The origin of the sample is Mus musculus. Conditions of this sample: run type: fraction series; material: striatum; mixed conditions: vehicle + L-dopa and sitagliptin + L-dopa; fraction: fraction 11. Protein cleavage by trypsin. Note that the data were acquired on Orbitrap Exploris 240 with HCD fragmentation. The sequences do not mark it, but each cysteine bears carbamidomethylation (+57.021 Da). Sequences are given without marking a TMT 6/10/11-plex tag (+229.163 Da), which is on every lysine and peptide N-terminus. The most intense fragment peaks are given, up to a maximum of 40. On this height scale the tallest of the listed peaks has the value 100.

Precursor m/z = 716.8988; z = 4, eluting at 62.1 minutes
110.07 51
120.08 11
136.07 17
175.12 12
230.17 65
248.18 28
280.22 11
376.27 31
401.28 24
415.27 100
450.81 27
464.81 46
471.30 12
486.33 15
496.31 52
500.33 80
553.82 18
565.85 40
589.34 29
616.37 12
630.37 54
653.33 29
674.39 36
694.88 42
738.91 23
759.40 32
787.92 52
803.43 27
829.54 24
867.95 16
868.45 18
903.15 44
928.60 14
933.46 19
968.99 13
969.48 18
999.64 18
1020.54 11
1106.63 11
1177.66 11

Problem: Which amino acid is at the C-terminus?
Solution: K = lysine.

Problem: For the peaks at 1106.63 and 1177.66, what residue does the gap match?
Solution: For a gap of 71.03, the match is alanine (A), with residue mass 71.04.

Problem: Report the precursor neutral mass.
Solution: (m/z − 1.00728) × 4 = 2863.566 Da.

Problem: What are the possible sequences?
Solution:
1. KLEVAMEEEGLADEEKK (prob. 99%)

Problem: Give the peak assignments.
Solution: y1 +K = 376.27; y4^2 +EEK = 496.31; y5 +D = 1106.63; y5^2 = 553.82; y6 +A = 1177.66; y6^2 = 589.34; y8^2 +GL = 674.39; y9^2 +E = 738.91; y10^2 +E = 803.43; y11^2 +E = 867.95; y12^2 +M = 933.46; y13^2 +A = 968.99; b3 +KLE = 829.54; b3^2 = 415.27; b4 +V = 928.60; b4^2 = 464.81; b5 +A = 999.64; b5^2 = 500.33; b6^2 +M = 565.85; b7^2 +E = 630.37; b8^2 +E = 694.88; b9^2 +E = 759.40; b10^2 +G = 787.92; cleaved tag = 230.17; y11^2 isotope = 868.45; y13^2 isotope = 969.48

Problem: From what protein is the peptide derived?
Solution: Serine/threonine-protein kinase 38-like (Stk38l, Q7TSE6), residues 48 to 64.

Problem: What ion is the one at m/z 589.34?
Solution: The ion observed at m/z 589.34 is y6^2. It represents the last 6 residues (ADEEKK), charge 2+.

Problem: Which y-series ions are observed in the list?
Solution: y1, y4, y5, y6, y8, y9, y10, y11, y12 and y13.